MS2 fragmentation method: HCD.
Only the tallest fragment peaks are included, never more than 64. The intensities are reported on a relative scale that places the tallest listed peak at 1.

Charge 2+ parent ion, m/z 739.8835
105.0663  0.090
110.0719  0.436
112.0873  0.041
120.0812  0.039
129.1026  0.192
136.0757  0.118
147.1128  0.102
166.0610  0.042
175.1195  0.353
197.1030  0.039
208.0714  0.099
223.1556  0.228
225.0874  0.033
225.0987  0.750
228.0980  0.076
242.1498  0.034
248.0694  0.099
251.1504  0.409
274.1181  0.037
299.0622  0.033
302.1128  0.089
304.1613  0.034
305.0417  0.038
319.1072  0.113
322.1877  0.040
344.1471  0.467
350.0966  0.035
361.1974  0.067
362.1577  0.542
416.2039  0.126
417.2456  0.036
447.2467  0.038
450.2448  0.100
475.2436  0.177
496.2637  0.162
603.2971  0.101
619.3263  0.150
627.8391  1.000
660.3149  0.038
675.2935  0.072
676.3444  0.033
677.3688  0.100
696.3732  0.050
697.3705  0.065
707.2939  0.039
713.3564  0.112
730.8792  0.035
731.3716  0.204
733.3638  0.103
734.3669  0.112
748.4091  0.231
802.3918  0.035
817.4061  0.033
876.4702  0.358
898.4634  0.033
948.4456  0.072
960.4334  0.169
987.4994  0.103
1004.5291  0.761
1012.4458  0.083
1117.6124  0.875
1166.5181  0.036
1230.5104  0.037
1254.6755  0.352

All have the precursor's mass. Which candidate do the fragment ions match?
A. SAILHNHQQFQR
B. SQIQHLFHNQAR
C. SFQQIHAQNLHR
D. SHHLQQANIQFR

Option D: SHHLQQANIQFR. Matched b and y fragment ions: 3 for A, 3 for B, 2 for C and 17 for D.

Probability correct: 0.99
Peaks accounted for: 110.0719: imm H, 112.0873: imm R-NH3, 120.0812: imm F, 175.1195: y1, 197.1030: a2, 223.1556: int(HL-CO), 225.0987: b2, 242.1498: int(LQ), 251.1504: int(HL), 322.1877: y2, 344.1471: b3-H2O, 362.1577: b3, 447.2467: a4, 450.2448: y3, 475.2436: b4, 603.2971: b5, 619.3263: y10-NH3++, 627.8391: y10++, 677.3688: y5, 696.3732: y11++, 713.3564: b6-H2O, 730.8792: prec-H2O++, 731.3716: b6, 748.4091: y6, 802.3918: b7, 876.4702: y7, 987.4994: y8-NH3, 1004.5291: y8, 1117.6124: y9, 1254.6755: y10